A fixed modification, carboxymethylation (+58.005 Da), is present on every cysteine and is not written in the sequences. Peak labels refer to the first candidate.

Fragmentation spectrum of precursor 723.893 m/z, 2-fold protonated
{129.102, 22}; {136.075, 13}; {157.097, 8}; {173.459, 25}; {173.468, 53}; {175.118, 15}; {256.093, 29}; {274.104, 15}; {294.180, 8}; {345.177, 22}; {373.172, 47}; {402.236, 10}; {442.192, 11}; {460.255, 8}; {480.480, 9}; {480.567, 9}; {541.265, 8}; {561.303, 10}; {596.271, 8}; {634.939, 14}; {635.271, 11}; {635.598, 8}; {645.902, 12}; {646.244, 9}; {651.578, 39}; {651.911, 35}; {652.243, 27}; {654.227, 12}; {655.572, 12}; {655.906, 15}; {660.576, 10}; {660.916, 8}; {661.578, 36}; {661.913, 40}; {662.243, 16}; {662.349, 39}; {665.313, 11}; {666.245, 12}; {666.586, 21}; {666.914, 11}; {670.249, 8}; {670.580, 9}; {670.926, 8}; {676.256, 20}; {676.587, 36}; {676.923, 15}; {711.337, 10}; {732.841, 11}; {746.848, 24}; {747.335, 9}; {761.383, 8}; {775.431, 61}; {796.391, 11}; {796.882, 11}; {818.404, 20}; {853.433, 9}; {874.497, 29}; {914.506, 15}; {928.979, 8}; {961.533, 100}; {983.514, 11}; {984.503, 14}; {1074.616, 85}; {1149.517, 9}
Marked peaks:
961.533	y9+
1074.616	y10+
775.431	y7+
373.172	b4+
662.349	y6+
256.093	b3-H2O+
874.497	y8+
345.177	a4+
175.118	y1+
274.104	b3+
561.303	y5+
460.255	y4+
Best hit: DTGVISVLTTGLDR
Posterior probability: 99%
Chemical formula: C61H107N17O23 | Calculated monoisotopic mass: 1445.7726 Da | Share of listed intensity explained: 36% | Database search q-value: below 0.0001 | Neutral mass: 1445.771 Da | Residues whose order the peaks leave open: D1-G3, G11-D13

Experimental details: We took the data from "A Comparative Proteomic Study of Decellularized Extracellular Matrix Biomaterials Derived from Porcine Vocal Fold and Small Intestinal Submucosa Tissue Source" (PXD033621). Source organism: Sus scrofa. The protein sample was treated with trypsin for digestion. Which instrument? Orbitrap Fusion.